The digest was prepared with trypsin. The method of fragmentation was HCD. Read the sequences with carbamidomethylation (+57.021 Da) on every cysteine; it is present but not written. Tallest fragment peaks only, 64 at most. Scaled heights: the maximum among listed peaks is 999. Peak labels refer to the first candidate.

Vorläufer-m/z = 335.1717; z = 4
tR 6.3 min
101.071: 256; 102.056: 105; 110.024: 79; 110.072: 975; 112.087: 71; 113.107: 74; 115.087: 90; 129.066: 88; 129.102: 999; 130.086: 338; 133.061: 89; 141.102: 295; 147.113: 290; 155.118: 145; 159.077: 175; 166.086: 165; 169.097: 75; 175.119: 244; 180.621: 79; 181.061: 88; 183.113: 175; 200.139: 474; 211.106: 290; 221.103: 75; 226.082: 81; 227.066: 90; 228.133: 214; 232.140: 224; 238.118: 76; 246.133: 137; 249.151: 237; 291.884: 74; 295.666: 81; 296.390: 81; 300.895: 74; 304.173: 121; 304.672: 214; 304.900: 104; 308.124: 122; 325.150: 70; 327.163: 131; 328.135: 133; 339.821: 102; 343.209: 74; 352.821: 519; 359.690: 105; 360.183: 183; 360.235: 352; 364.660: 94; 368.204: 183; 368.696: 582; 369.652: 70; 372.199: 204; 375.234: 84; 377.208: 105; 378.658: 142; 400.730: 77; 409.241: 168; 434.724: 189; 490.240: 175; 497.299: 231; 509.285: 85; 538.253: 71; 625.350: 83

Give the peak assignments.
147.11 -> y1 | 360.24 -> y3 | 180.62 -> y3++ | 497.30 -> y4 | 249.15 -> y4++ | 625.35 -> y5 | 377.21 -> y6++ | 434.72 -> y7++ | 228.13 -> b2 | 129.10 -> y1-H2O | 130.09 -> y1-NH3 | 343.21 -> y3-NH3 | 304.67 -> y5-NH3++ | 368.70 -> y6-NH3++ | 490.24 -> y8-NH3++ | 211.11 -> b2-NH3 | 325.15 -> b3-NH3 | 200.14 -> a2 | 101.07 -> Imm-Q | 110.07 -> Imm-H | 112.09 -> Imm-R-NH3

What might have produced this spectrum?
NLNQDQQHGRK
Probability: 99%

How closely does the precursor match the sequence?
That is an error of -1.4 ppm, since the calculated m/z is 335.1722.

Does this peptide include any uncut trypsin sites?
1, located after R10.

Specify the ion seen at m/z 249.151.
The peak at m/z 249.151 belongs to y4++, i.e. the last 4 residues (HGRK), charge 2+.

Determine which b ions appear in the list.
b2.